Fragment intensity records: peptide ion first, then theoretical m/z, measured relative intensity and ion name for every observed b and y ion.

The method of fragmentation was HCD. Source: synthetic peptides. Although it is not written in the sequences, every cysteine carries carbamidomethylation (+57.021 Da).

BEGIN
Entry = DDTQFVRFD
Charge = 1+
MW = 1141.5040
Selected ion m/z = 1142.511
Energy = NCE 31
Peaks
m=332.109 h=5 b3
m=437.214 h=4 y3
m=460.167 h=11 b4
m=536.283 h=4 y4
m=607.236 h=17 b5
m=683.351 h=6 y5
m=811.410 h=3 y6
m=862.405 h=18 b7
m=912.457 h=100 y7
m=1009.474 h=12 b8
m=1027.484 h=51 y8
END

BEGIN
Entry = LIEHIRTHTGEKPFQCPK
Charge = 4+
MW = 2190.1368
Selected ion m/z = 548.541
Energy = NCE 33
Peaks
m=147.113 h=11 y1
m=227.175 h=14 b2
m=244.166 h=20 y2
m=388.692 h=31 y6++
m=404.196 h=11 y3
m=452.739 h=3 y7++
m=493.277 h=6 b4
m=500.788 h=3 b8++
m=529.268 h=3 y13+++
m=532.255 h=14 y4
m=566.963 h=11 y14+++
m=596.295 h=11 y10++
m=612.649 h=40 y15+++
m=644.344 h=14 b11++
m=650.000 h=46 b16+++
m=655.664 h=100 y16+++
m=679.323 h=14 y5
m=693.358 h=34 y17+++
m=708.391 h=9 b12++
m=776.376 h=66 y6
m=793.399 h=3 y13++
m=849.941 h=6 y14++
m=904.471 h=6 y7
m=918.470 h=3 y15++
END

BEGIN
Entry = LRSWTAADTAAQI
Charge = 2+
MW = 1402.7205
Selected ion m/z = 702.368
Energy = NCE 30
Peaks
m=132.102 h=6 y1
m=260.160 h=33 y2
m=270.192 h=5 b2
m=331.198 h=11 y3
m=393.716 h=6 b7++
m=451.230 h=10 b8++
m=501.754 h=50 b9++
m=537.272 h=16 b10++
m=543.304 h=8 b4
m=572.791 h=17 b11++
m=636.820 h=5 b12++
m=644.352 h=10 b5
m=715.389 h=22 b6
m=786.426 h=32 b7
m=901.453 h=47 b8
m=1002.500 h=29 b9
m=1073.537 h=67 b10
m=1144.575 h=100 b11
m=1272.633 h=14 b12
END

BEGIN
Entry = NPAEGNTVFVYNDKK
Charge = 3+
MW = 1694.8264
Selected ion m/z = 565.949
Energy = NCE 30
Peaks
m=147.113 h=9 y1
m=212.103 h=10 b2
m=275.208 h=17 y2
m=283.140 h=5 b3
m=334.174 h=2 y5++
m=383.708 h=7 y6++
m=390.235 h=2 y3
m=412.183 h=6 b4
m=457.243 h=18 y7++
m=469.204 h=5 b5
m=504.278 h=10 y4
m=506.777 h=2 y8++
m=557.301 h=5 y9++
m=583.247 h=7 b6
m=614.322 h=4 y10++
m=642.833 h=11 y11++
m=667.341 h=50 y5
m=684.295 h=39 b7
m=707.354 h=7 y12++
m=742.873 h=11 y13++
m=766.409 h=36 y6
m=783.363 h=8 b8
m=791.399 h=6 y14++
m=913.478 h=100 y7
m=930.432 h=4 b9
m=1012.546 h=6 y8
END

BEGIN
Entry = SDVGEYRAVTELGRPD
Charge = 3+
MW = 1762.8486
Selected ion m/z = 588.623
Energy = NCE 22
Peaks
m=134.045 h=3 y1
m=203.066 h=22 b2
m=231.098 h=9 y2
m=279.156 h=2 y5++
m=302.135 h=16 b3
m=343.677 h=1 y6++
m=359.156 h=3 b4
m=387.199 h=1 y3
m=394.201 h=8 y7++
m=404.185 h=2 b7++
m=439.704 h=6 b8++
m=444.220 h=26 y4
m=488.199 h=4 b5
m=489.238 h=9 b9++
m=539.762 h=6 b10++
m=557.304 h=21 y5
m=604.283 h=8 b11++
m=638.836 h=21 y11++
m=660.825 h=5 b12++
m=686.347 h=8 y6
m=703.357 h=12 y12++
m=731.868 h=100 y13++
m=767.386 h=2 b14++
m=781.402 h=39 y14++
m=787.394 h=19 y7
m=838.916 h=3 y15++
m=878.400 h=4 b8
m=977.469 h=5 b9
m=1207.559 h=2 b11
END

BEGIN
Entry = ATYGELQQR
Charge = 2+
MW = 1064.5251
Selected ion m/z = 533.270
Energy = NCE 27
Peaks
m=173.092 h=20 b2
m=175.119 h=6 y1
m=303.178 h=10 y2
m=393.177 h=3 b4
m=431.236 h=22 y3
m=447.227 h=59 y7++
m=497.751 h=7 y8++
m=522.219 h=3 b5
m=544.320 h=31 y4
m=673.363 h=22 y5
m=730.384 h=100 y6
m=893.448 h=65 y7
m=994.495 h=2 y8
END

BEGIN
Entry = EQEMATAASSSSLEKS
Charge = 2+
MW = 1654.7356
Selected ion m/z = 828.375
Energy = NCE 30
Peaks
m=234.145 h=34 y2
m=258.108 h=56 b2
m=363.187 h=16 y3
m=387.151 h=48 b3
m=476.271 h=10 y4
m=518.192 h=10 b4
m=563.304 h=16 y5
m=589.229 h=11 b5
m=650.336 h=18 y6
m=690.276 h=5 b6
m=737.368 h=24 y7
m=824.400 h=61 y8
m=832.351 h=5 b8
m=895.437 h=73 y9
m=966.474 h=71 y10
m=1067.521 h=100 y11
m=1138.559 h=74 y12
m=1269.599 h=26 y13
m=1398.642 h=32 y14
END

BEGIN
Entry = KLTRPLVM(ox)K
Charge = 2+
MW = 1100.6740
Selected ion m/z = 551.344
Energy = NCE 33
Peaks
m=147.113 h=48 y1
m=242.186 h=14 b2
m=294.148 h=55 y2
m=355.240 h=9 b6++
m=393.217 h=9 y3
m=404.774 h=25 b7++
m=430.755 h=4 y7++
m=478.292 h=34 b8++
m=487.297 h=25 y8++
m=499.335 h=23 b4
m=603.353 h=14 y5
m=709.472 h=30 b6
m=759.455 h=5 y6
m=808.540 h=100 b7
m=860.502 h=75 y7
m=955.576 h=32 b8
m=973.586 h=64 y8
END

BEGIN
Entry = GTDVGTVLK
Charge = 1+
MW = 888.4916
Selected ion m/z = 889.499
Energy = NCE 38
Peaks
m=147.113 h=60 y1
m=159.076 h=26 b2
m=260.197 h=94 y2
m=274.103 h=100 b3
m=359.265 h=32 y3
m=373.172 h=61 b4
m=430.193 h=16 b5
m=460.313 h=22 y4
m=517.334 h=35 y5
m=531.241 h=29 b6
m=616.403 h=21 y6
m=630.309 h=5 b7
END

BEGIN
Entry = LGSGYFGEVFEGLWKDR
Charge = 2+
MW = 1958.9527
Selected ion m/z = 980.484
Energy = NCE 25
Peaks
m=175.119 h=46 y1
m=290.146 h=25 y2
m=418.241 h=31 y3
m=478.230 h=21 b5
m=604.320 h=39 y4
m=625.298 h=25 b6
m=682.320 h=7 b7
m=717.404 h=7 y5
m=741.872 h=61 y12++
m=774.426 h=73 y6
m=811.362 h=34 b8
m=823.404 h=28 y13++
m=851.915 h=44 y14++
m=895.431 h=71 y15++
m=903.468 h=40 y7
m=910.430 h=29 b9
m=923.942 h=44 y16++
m=1050.537 h=100 y8
m=1057.499 h=9 b10
m=1149.605 h=66 y9
m=1186.542 h=28 b11
m=1278.648 h=27 y10
m=1335.669 h=90 y11
m=1482.738 h=45 y12
END

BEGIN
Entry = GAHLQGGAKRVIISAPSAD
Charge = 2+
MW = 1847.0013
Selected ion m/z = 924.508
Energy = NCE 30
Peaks
m=266.125 h=54 b3
m=379.209 h=31 b4
m=389.167 h=100 y4
m=460.204 h=15 y5
m=507.267 h=26 b5
m=547.236 h=15 y6
m=594.852 h=18 b12++
m=651.394 h=22 b13++
m=730.428 h=73 b15++
m=778.955 h=17 b16++
m=822.471 h=19 b17++
m=857.989 h=42 b18++
m=860.479 h=42 y17++
m=1188.696 h=16 b12
m=1301.780 h=21 b13
m=1341.749 h=31 y14
m=1459.849 h=37 b15
END

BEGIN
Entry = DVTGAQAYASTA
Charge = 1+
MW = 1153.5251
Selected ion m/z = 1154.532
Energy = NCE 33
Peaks
m=191.103 h=5 y2
m=215.103 h=19 b2
m=278.135 h=6 y3
m=316.150 h=21 b3
m=373.172 h=21 b4
m=444.209 h=68 b5
m=572.267 h=34 b6
m=643.305 h=100 b7
m=806.368 h=29 b8
m=877.405 h=18 b9
END

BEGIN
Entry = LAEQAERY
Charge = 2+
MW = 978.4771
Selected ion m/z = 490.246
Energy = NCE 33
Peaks
m=182.081 h=8 y1
m=185.128 h=44 b2
m=314.171 h=6 b3
m=338.182 h=18 y2
m=442.230 h=2 b4
m=467.225 h=21 y3
m=538.262 h=61 y4
m=666.321 h=60 y5
m=795.363 h=100 y6
m=866.400 h=77 y7
END